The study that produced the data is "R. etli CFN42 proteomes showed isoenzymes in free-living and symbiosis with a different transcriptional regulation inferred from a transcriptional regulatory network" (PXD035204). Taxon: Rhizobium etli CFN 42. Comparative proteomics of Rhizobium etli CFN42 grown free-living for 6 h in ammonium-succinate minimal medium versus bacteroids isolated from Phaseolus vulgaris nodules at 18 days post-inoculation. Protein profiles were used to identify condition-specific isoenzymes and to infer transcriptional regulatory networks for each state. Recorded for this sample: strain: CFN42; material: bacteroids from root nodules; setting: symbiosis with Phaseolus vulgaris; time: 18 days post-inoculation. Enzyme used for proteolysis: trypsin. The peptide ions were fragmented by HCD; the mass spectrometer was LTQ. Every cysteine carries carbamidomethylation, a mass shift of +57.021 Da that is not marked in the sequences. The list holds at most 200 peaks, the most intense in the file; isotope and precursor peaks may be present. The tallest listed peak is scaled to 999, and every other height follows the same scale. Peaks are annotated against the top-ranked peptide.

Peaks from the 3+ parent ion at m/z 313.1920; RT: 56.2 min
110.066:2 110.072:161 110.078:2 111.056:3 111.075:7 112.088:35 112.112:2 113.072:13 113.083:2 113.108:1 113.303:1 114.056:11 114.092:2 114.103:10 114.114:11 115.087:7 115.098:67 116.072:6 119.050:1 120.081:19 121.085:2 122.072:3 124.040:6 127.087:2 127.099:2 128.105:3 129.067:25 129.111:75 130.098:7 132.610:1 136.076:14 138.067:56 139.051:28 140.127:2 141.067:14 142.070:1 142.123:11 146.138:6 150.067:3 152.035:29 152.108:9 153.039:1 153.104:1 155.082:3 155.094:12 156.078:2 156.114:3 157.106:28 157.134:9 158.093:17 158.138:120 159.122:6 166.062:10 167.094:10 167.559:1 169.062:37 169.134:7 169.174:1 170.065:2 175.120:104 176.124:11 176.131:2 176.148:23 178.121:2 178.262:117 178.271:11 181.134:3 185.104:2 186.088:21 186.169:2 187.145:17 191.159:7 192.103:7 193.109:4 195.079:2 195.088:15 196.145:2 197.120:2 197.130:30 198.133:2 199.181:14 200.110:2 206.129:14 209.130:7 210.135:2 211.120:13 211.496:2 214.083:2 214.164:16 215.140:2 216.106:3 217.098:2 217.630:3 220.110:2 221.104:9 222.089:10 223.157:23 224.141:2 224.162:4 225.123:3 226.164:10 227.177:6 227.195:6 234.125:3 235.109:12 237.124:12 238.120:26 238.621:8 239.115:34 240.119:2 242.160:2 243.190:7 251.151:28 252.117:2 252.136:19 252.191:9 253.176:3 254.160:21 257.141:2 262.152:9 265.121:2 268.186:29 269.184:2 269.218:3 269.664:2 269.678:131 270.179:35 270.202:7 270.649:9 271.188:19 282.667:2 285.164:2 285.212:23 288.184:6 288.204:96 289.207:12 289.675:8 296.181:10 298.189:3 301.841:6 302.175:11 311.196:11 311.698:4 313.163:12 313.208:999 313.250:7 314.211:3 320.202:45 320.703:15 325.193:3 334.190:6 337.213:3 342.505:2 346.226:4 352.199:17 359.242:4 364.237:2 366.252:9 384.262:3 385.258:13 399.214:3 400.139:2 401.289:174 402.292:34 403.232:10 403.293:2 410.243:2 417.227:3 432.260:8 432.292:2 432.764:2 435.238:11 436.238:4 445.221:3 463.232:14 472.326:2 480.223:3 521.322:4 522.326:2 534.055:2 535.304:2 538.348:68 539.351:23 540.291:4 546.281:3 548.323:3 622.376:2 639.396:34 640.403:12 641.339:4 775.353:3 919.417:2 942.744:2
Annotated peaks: 175.120 y1 +R | 288.204 y2 +L | 401.289 y3 +L | 538.348 y4 +H | 269.678 y4++ | 639.396 y5 +T | 320.202 y5++ | 186.088 b2 +GQ | 384.262 y3-NH3 | 521.322 y4-NH3 | 622.376 y5-NH3 | 311.196 y5-H2O++ | 432.260 y7-NH3++ | 169.062 b2-NH3 | 158.093 a2 | 334.190 int. LTH-H2O | 352.199 int. LTH | 364.237 int. HLL | 110.072 immonium H | 112.088 immonium R-NH3 | 111.075 immonium H isotope | 170.065 b2-NH3 isotope | 176.124 y1 isotope | 270.179 y4++ isotope | 289.207 y2 isotope | 311.698 y5-H2O++ isotope | 320.703 y5++ isotope | 402.292 y3 isotope | 403.293 y3 2nd isotope | 432.764 y7-NH3++ isotope | 522.326 y4-NH3 isotope | 539.351 y4 isotope | 640.403 y5 isotope
Peptide matches:
1. GQLTHLLR (prob. 99%)
Mods: none; Molecular formula: C41H72N14O11; Monoisotopic mass: 936.5505 Da; Precursor mass error: +3.9 ppm; Intensity explained: 31%; Bonds covered: 6 of 7; Species: Rhizobium etli